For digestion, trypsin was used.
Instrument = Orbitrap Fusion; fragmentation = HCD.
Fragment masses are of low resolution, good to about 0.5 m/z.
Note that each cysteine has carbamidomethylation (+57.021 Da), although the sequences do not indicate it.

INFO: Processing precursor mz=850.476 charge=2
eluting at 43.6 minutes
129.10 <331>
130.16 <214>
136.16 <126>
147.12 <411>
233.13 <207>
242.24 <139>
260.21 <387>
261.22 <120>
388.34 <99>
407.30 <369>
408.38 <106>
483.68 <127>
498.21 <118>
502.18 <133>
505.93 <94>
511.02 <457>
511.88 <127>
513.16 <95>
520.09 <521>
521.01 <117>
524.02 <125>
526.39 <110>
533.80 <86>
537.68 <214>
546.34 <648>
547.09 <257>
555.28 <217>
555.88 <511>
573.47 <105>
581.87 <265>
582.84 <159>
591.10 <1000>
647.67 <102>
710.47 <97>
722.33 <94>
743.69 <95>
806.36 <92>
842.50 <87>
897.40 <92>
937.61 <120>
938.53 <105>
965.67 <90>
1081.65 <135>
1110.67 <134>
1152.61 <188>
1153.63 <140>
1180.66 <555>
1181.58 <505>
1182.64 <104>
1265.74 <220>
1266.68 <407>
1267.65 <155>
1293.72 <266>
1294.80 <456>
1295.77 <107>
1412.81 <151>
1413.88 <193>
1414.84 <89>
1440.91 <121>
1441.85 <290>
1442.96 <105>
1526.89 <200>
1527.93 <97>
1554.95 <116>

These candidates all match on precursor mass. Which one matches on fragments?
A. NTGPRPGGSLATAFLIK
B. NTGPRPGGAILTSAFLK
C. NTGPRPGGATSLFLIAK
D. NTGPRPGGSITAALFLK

D, that is, NTGPRPGGSITAALFLK. Matches (b and y ions) = 10 for A, 8 for B, 5 for C and 13 for D.

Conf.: 99%
Peaks accounted for: {"y1-H2O": 129.10, "y1": 147.12, "y2-H2O": 242.24, "y2": 260.21, "y3": 407.30, "y3 M+1": 408.38, "a5": 498.21, "y10²⁺": 511.02, "b11²⁺": 520.09, "b5": 526.39, "b12²⁺": 555.28, "y5-H2O": 573.47, "b13²⁺": 591.10, "b9-H2O": 806.36, "b10": 937.61, "a13": 1152.61, "b13": 1180.66, "b13 M+1": 1181.58, "a14": 1265.74, "b14": 1293.72, "a15": 1412.81, "b15": 1440.91}